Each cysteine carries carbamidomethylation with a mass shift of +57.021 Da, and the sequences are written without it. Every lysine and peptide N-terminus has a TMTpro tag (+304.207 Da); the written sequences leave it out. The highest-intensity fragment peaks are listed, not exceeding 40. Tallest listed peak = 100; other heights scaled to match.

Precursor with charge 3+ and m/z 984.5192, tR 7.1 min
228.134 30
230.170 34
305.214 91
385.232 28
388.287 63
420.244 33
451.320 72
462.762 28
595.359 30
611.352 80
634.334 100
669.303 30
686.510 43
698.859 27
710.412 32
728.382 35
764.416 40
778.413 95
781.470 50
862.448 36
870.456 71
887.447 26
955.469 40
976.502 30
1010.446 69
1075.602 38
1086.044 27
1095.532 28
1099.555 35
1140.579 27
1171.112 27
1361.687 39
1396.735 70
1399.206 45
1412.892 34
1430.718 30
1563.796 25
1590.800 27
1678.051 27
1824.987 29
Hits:
1) DVDECSLKPSICGTAVCK (99%)
PTMs: only the fixed ones; Formula: C106[13C]21H214N26[15N]6O40S3; Precursor error: -0.9 ppm; Matched intensity: 53%; Cleavages seen: 10 of 17; From protein: Vitamin K-dependent protein S (PROS1, P07225); Position in protein: 201-218; Species: Homo sapiens; Neutral mass: 2950.536 Da
Fragment matches: 305.214 is whole tag | 420.244 is b1 | 451.320 is y1 | 611.352 is y2 | 634.334 is b3 | 698.859 is y10(2+) | 710.412 is y3 | 764.416 is y4-17 | 778.413 is b8(2+) | 781.470 is y4 | 870.456 is b10(2+) | 1010.446 is b6 | 1086.044 is b14(2+) | 1099.555 is y7 | 1171.112 is b16(2+) | 1396.735 is y10

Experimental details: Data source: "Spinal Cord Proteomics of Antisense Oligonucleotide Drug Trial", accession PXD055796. Origin (species): Homo sapiens. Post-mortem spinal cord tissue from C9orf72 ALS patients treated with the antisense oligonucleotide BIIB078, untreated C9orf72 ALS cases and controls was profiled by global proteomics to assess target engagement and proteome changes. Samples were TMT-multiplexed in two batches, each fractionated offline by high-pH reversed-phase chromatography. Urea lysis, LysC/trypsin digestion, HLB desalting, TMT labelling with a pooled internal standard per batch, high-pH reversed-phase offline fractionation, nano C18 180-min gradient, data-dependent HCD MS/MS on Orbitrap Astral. Recorded for this sample: run type: fraction series; material: spinal cord tissue; extract: high-pH reversed-phase peptide fraction; fraction: 87. Enzyme: trypsin. Instrument used: Orbitrap Astral. Fragmentation used: HCD.